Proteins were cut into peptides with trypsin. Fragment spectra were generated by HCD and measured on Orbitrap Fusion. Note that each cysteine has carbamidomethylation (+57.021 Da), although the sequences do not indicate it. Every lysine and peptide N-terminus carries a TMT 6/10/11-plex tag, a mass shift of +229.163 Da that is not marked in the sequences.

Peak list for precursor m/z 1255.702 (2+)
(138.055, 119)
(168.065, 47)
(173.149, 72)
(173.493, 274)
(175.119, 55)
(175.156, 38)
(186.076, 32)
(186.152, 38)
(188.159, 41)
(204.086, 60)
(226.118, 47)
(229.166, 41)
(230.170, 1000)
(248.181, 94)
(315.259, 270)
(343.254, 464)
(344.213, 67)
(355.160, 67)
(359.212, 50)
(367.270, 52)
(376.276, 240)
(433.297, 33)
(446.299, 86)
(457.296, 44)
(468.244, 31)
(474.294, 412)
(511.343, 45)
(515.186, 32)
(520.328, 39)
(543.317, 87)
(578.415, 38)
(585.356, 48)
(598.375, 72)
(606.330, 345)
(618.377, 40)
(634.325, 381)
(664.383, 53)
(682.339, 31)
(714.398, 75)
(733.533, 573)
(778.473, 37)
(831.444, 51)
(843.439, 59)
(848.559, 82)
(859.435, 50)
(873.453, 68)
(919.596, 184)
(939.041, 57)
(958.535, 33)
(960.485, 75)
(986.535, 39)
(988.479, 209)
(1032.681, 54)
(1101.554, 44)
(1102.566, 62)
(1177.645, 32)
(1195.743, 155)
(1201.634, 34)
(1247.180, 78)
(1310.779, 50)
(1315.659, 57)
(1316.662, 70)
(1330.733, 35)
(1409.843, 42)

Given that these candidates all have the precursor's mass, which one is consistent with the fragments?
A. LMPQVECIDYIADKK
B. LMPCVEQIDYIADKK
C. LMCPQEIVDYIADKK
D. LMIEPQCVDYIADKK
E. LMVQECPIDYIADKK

C, namely LMCPQEIVDYIADKK.

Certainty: confident
Matched peaks: {"376.276": "y1+", "733.533": "y2+", "848.559": "y3+", "919.596": "y4+", "1032.681": "y5+", "1195.743": "y6+", "1310.779": "y7+", "1409.843": "y8+", "939.041": "y12++", "343.254": "b1+", "474.294": "b2+", "634.325": "b3+", "859.435": "b5+", "988.479": "b6+", "1101.554": "b7+", "1315.659": "b9+", "315.259": "a1+", "446.299": "a2+", "606.330": "a3+", "831.444": "a5+", "960.485": "a6+", "1247.180": "p-NH3++", "226.118": "internal PQ", "355.160": "internal PQE", "468.244": "internal PQEI", "682.339": "internal PQEIVD", "230.170": "cleaved tag", "1316.662": "b9+ 13C"}